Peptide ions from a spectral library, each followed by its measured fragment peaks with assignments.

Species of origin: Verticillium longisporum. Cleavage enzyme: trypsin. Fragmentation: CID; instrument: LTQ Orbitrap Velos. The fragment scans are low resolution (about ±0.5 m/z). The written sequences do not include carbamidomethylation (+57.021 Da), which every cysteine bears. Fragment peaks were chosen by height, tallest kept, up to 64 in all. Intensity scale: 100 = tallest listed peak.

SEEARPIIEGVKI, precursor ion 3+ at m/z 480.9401
- 613.1 : 100.0 [y11^2+]
- 548.7 : 20.4 [y10^2+]
- 217.1 : 14.7 [b2]
- 513.4 : 12.0
- 472.2 : 8.4
- 469.2 : 7.6
- 449.0 : 6.0 [b8^2+]
- 545.6 : 5.8 [y5]
- 435.1 : 5.2 [y8^2+]
- 416.4 : 4.5 [y4]
- 463.3 : 4.2
- 189.2 : 3.3 [a2]
- 604.0 : 2.8 [y11-H2O^2+]
- 445.8 : 2.5
- 677.8 : 2.2 [y12^2+]
- 578.5 : 1.9
- 646.7 : 1.9
- 659.4 : 1.9
- 471.0 : 1.9
- 359.5 : 1.9
- 668.5 : 1.8
- 504.7 : 1.6
- 379.0 : 1.6
- 465.3 : 1.6
- 573.6 : 1.6
- 462.3 : 1.5
- 464.4 : 1.5
- 604.9 : 1.5
- 392.6 : 1.5
- 383.4 : 1.5
- 211.3 : 1.5
- 417.2 : 1.5 [y4 iso1]
- 461.0 : 1.4
- 433.1 : 1.3
- 783.6 : 1.3
- 439.8 : 1.3
- 295.3 : 1.2
- 542.0 : 1.2
- 460.1 : 1.2
- 615.3 : 1.2
- 369.1 : 1.2
- 546.5 : 1.2 [y5 iso1]
- 367.2 : 1.2
- 674.3 : 1.1
- 473.2 : 1.1
- 697.9 : 1.0
- 966.4 : 1.0
Est. probability: 99%

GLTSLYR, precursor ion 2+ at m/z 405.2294
- 396.3 : 100.0 [precursor-H2O^2+]
- 387.3 : 9.5
- 639.5 : 8.3 [y5]
- 538.4 : 3.0 [y4]
- 388.1 : 1.8
- 170.9 : 1.6
- 320.4 : 1.5
- 393.2 : 1.4
- 311.5 : 1.4
- 272.2 : 1.4
- 294.3 : 1.3
- 385.1 : 1.2
- 338.2 : 1.1 [y2]
- 143.1 : 1.0
Est. probability: 95%

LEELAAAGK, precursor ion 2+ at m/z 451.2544
- 433.3 : 100.0
- 659.4 : 79.4 [y7]
- 147.1 : 24.3 [y1]
- 442.3 : 20.7 [precursor-H2O^2+]
- 243.1 : 20.0 [b2]
- 441.7 : 16.5
- 415.3 : 12.8
- 432.4 : 11.1
- 530.2 : 11.0 [y6]
- 434.3 : 9.6
- 130.1 : 8.5 [y1-NH3]
- 260.2 : 8.2
- 215.2 : 7.3 [a2]
- 438.7 : 7.1
- 423.3 : 6.8
- 788.2 : 6.7
- 485.3 : 6.2 [b4]
- 287.2 : 5.9
- 406.6 : 5.8
- 417.4 : 5.5
- 409.0 : 5.4
- 414.3 : 5.4
- 129.1 : 5.2 [y1-H2O]
- 305.1 : 5.0
- 409.7 : 4.8
- 372.2 : 4.7 [b3]
- 442.9 : 4.6
- 444.7 : 4.1
- 428.6 : 4.0
- 424.1 : 3.9
- 416.5 : 3.7
- 674.2 : 3.7
- 401.1 : 3.6
- 379.1 : 3.4
- 380.3 : 3.4
- 362.5 : 3.3
- 346.0 : 3.2
- 347.0 : 3.1
- 596.2 : 3.1
- 175.0 : 3.1
- 431.0 : 3.0
- 213.3 : 3.0
- 641.4 : 3.0 [y7-H2O]
- 242.2 : 3.0
- 152.2 : 3.0
- 700.4 : 2.9
- 551.0 : 2.9
- 288.4 : 2.8
- 564.9 : 2.7
- 274.9 : 2.5
- 622.8 : 2.5
- 600.8 : 2.5
- 404.0 : 2.5
- 407.4 : 2.4
- 500.3 : 2.4
- 396.4 : 2.4
- 429.4 : 2.4
- 336.5 : 2.3
- 248.3 : 2.3
- 422.2 : 2.2
- 400.2 : 2.2 [y5-NH3]
- 436.1 : 2.2
- 490.3 : 2.2
- 158.2 : 2.2
Est. probability: 99%

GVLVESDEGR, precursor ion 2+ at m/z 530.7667
- 513.3 : 100.0
- 521.5 : 92.4 [precursor-H2O^2+]
- 458.3 : 53.4
- 692.3 : 53.2 [y6]
- 512.3 : 40.6
- 415.3 : 33.3
- 514.4 : 31.7
- 791.4 : 29.8 [y7]
- 563.4 : 29.5 [y5]
- 345.3 : 27.9
- 452.8 : 20.1 [y8^2+]
- 175.1 : 19.3 [y1]
- 522.5 : 14.7
- 401.2 : 13.5
- 904.5 : 13.0 [y8]
- 369.3 : 11.8 [b4]
- 498.2 : 11.2 [b5]
- 286.3 : 10.4
- 476.2 : 10.3 [y4]
- 453.6 : 10.1
- 518.4 : 10.0
- 496.3 : 9.9
- 432.3 : 9.8
- 674.3 : 9.4 [y6-H2O]
- 693.3 : 9.4 [y6 iso1]
- 792.3 : 8.5 [y7 iso1]
- 885.5 : 8.1
- 884.5 : 7.8
- 355.2 : 6.9
- 755.3 : 6.9
- 444.2 : 6.6
- 232.1 : 6.5 [y2]
- 503.9 : 6.3
- 416.3 : 6.1
- 495.3 : 6.0
- 310.4 : 6.0
- 433.8 : 5.9
- 370.3 : 5.8
- 361.3 : 5.8 [y3]
- 659.3 : 5.6
- 608.4 : 5.6
- 441.6 : 5.3
- 374.1 : 5.3
- 288.3 : 5.3
- 459.5 : 5.1
- 502.2 : 5.1 [y9^2+]
- 229.1 : 5.0
- 756.4 : 4.8
- 304.2 : 4.8
- 398.4 : 4.7
- 492.5 : 4.7
- 577.7 : 4.7
- 515.8 : 4.6
- 566.3 : 4.6
- 508.0 : 4.5
- 270.2 : 4.3 [b3]
- 397.3 : 4.3
- 484.6 : 4.3
- 244.3 : 4.2
- 158.2 : 4.1 [y1-NH3]
- 617.8 : 4.1
- 738.6 : 4.1
- 277.2 : 4.0
- 269.2 : 4.0
Est. probability: 99%